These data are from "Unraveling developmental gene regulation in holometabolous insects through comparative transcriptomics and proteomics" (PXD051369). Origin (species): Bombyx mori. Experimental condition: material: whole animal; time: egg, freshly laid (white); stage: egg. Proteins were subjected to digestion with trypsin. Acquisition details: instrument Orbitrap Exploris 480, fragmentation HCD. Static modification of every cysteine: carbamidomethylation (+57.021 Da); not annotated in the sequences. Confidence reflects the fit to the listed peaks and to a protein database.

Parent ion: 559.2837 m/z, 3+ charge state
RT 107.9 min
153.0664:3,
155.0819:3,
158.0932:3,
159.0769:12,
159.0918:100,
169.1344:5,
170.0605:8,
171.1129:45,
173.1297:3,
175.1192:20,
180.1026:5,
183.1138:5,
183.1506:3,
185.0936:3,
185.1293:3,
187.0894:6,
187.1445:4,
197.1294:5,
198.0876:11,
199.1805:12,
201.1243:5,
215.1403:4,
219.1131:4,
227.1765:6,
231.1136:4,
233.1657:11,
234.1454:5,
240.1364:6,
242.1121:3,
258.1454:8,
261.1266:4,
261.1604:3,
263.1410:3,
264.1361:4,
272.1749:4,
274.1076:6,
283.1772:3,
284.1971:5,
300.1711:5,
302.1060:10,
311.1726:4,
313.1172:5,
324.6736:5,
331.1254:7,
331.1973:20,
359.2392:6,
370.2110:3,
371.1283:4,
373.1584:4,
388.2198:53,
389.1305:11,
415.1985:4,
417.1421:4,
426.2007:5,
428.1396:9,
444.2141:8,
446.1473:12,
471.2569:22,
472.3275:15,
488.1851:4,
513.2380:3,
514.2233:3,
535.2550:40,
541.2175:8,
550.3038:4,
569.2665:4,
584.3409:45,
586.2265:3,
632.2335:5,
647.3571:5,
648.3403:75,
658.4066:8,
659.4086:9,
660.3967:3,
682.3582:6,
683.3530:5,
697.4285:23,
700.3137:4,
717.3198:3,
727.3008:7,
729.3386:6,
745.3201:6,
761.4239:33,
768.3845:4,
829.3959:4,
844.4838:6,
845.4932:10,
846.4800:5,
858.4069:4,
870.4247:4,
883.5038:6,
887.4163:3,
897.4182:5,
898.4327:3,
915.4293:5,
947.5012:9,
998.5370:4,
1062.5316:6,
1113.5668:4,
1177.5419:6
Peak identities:
234.1454 → y2
331.1973 → y3
388.2198 → y4
535.2550 → y5
648.3403 → y6
324.6736 → y6(2+)
761.4239 → y7
947.5012 → y8
1062.5316 → y9
171.1129 → b2
284.1971 → b3
729.3386 → b8
915.4293 → b9
370.2110 → y4-18
471.2569 → y5-64
584.3409 → y6-64
697.4285 → y7-64
883.5038 → y8-64
998.5370 → y9-64
897.4182 → b9-18
155.0819 → internal-GP
159.0769 → internal-SA
185.0936 → internal-PS
199.1805 → internal-LL-28
227.1765 → internal-LL
240.1364 → internal-LGS-18
242.1121 → internal-GPS
258.1454 → internal-LGS
261.1266 → internal-LM[Oxidation]
272.1749 → internal-WL-28
300.1711 → internal-WL
331.1254 → internal-GSAD
389.1305 → internal-SADD
415.1985 → internal-DWL
417.1421 → internal-DDW
159.0918 → immonium W
Match: GLLGSADDWLLM[Oxidation]GPSK
Match confidence: very strong, 99%
Other candidates: none found
PTMs: oxidation on M12; Elemental formula: C74H118N18O24S; Mass error: +0.3 ppm; Intensity explained: 63%; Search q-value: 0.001; Protein: Egg-specific protein (693022, Q17219); Position in protein: 241-256; Organism: Bombyx mori; Residues whose order the peaks leave open: G1-L2, G4-D7, S15-K16